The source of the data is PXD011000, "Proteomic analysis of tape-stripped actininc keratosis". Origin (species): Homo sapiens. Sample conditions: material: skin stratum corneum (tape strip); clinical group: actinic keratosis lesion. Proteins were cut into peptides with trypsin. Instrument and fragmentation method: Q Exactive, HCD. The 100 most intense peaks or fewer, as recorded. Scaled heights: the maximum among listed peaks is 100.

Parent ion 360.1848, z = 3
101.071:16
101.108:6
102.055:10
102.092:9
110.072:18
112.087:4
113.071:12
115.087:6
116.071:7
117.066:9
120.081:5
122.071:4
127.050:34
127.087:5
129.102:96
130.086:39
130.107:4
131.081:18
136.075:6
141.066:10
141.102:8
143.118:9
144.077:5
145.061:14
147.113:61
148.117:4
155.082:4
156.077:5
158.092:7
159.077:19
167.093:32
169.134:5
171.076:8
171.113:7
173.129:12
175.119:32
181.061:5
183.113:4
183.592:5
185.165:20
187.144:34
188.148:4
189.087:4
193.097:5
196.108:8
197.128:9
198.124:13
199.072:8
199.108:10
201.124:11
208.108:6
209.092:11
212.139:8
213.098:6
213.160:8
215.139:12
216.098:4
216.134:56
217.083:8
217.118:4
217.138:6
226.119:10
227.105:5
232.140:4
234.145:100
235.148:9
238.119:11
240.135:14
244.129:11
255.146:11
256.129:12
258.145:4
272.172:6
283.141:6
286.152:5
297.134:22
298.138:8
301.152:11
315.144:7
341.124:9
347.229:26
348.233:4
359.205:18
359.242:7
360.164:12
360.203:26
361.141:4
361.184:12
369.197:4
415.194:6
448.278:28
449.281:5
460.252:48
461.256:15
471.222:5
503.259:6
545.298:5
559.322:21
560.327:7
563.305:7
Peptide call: (cam)-DKNTDTLSK - 65% or something else - 35%
Neutral mass: 1077.533 Da
Assigned peaks: 234.145 y(2), 129.102 y(1)-18, 147.113 y(1), 216.134 y(2)-18, 130.086 y(1)-17, 448.278 y(4), 347.229 y(3), 145.061 a(1), 301.152 b(2), 235.148 y(2) isotope, 563.305 y(5), 283.141 b(2)-18, 217.138 y(2)-18 isotope, 415.194 b(3), 101.108 Imm-K, 449.281 y(4) isotope, 545.298 y(5)-18, 217.118 y(2)-17, 130.107 y(1)-18 isotope, 348.233 y(3) isotope, 148.117 y(1) isotope